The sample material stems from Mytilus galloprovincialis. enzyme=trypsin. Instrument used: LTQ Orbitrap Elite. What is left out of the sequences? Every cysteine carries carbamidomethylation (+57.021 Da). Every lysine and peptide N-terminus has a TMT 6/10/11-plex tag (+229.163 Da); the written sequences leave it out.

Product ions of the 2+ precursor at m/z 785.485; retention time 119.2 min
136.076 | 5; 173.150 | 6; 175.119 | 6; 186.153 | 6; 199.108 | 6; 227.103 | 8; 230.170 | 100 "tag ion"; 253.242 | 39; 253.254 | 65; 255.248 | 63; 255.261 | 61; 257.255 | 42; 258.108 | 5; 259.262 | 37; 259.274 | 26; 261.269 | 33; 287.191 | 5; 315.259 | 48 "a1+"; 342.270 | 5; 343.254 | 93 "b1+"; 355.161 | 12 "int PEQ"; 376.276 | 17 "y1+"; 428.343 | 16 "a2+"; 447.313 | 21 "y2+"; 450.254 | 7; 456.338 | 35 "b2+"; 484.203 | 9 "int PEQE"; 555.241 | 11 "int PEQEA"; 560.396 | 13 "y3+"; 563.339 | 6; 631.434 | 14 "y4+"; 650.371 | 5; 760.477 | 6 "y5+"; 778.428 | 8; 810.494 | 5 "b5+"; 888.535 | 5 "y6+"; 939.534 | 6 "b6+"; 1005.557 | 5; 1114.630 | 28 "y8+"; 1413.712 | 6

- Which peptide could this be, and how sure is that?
    LIPEQEALAK, confident
Apparently also in the isolation window: GYISQLNIYNR/2 at m/z 785.43, with y1+ at 175.119, b2+ at 450.254, b3+ at 563.339, b4+ at 650.371, b5+ at 778.428, b7+ at 1005.557